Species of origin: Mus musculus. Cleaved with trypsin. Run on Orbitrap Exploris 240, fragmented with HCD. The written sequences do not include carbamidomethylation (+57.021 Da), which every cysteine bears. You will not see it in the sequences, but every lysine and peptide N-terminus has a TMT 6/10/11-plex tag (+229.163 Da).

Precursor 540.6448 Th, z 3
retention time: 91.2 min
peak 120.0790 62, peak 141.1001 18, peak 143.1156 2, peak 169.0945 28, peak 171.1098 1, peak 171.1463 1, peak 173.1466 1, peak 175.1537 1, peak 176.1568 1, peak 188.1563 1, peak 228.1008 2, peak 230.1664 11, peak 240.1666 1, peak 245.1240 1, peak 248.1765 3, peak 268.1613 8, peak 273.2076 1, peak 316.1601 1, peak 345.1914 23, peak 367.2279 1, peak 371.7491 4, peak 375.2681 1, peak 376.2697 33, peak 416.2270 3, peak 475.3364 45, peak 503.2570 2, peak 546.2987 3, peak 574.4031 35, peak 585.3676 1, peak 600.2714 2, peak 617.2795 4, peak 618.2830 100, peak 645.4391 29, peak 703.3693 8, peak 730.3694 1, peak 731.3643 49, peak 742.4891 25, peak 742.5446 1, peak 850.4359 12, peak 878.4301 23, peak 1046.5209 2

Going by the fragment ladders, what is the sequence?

The neutral mass is 1618.913 Da for the 3+ precursor at m/z 540.6448.

Start at 19.018 (water plus a proton) and follow the y series from the C-terminus:
y1 376.2697: +357.2519 = K(+229.16)
y2 475.3364: +99.0667 = V
y3 574.4031: +99.0667 = V
y4 645.4391: +71.0360 = A
y5 742.4891: +97.0500 = P
From the last y ion up to MH+: 877.43 = a gap, not read here

The b series goes from the N-terminus, and its starting value is a proton (1.007):
b1 345.1914: +344.1841 = tentatively D, after taking off the terminal +229.16
b2 416.2270: +71.0356 = A
b3 503.2570: +87.0300 = S
b4 618.2830: +115.0260 = D
b5 731.3643: +113.0813 = L/I
b6 878.4301: +147.0658 = F
b8 1046.5209: +168.0908 = a gap, perhaps A + P
What is left from the last b ion to MH+ less water: 555.39 = a gap, not read here

Reading, N- to C-terminus: <344.1841>ASDLFPAVVK (unresolved stretches are given as masses). Any L could be I.

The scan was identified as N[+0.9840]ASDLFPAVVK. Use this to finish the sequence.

[+229.1629]-N[+0.9840] weighs 344.190, for the gap of 344.1841.
Peptide mass: 1618.934 Da (calculated).

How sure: 99%
Assigned peaks:
618.2830: b4
120.0790: Imm-F
731.3643: b5
475.3364: y2
574.4031: y3
376.2697: y1
645.4391: y4
169.0945: int. PA
742.4891: y5
878.4301: b6
345.1914: b1
141.1001: int. PA-CO
850.4359: a6
230.1664: cleaved tag
268.1613: int. PAV
703.3693: a5
371.7491: y5++
416.2270: b2
600.2714: b4-H2O
503.2570: b3
143.1156: int. AV-CO
1046.5209: b8
316.1601: int. FPA
367.2279: int. PAVV
245.1240: int. FP
171.1098: int. AV